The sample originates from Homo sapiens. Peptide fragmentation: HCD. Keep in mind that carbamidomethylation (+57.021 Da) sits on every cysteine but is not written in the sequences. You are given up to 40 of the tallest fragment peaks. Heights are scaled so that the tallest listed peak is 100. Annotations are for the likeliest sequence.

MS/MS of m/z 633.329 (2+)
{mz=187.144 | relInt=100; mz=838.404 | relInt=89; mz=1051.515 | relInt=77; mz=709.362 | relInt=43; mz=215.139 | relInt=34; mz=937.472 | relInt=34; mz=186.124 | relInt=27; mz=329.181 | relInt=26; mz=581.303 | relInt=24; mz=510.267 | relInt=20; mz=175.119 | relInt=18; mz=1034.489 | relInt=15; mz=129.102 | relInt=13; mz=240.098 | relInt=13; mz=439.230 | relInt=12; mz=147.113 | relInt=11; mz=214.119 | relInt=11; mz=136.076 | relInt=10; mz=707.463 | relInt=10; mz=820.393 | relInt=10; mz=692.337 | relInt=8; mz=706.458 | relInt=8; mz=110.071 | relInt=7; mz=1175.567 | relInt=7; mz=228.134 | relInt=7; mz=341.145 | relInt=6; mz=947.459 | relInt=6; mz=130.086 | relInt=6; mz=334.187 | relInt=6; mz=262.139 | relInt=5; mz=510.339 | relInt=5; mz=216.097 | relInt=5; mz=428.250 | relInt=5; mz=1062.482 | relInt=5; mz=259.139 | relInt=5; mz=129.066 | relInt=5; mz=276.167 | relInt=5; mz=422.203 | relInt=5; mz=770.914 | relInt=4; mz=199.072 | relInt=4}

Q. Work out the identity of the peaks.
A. 175.119 [y1 +R], 276.167 [y2 +T], 439.230 [y3 +Y], 510.267 [y4 +A], 581.303 [y5 +A], 709.362 [y6 +Q], 838.404 [y7 +E], 937.472 [y8 +V], 1051.515 [y9 +N], 215.139 [b2 +TL], 329.181 [b3 +N], 428.250 [b4 +V], 259.139 [y2-17], 422.203 [y3-17], 692.337 [y6-17], 820.393 [y7-18], 1034.489 [y9-17], 187.144 [a2], 186.124 [internal NV-28], 214.119 [internal NV], 228.134 [internal LN], 136.076 [immonium Y]

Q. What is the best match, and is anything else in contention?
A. TLNVEQAAYTR, probability 99%

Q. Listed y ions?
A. y1, y2, y3, y4, y5, y6, y7, y8 and y9.

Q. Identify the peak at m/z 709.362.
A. m/z 709.362 is labelled y6, which refers to the last 6 residues (QAAYTR), charge 1+.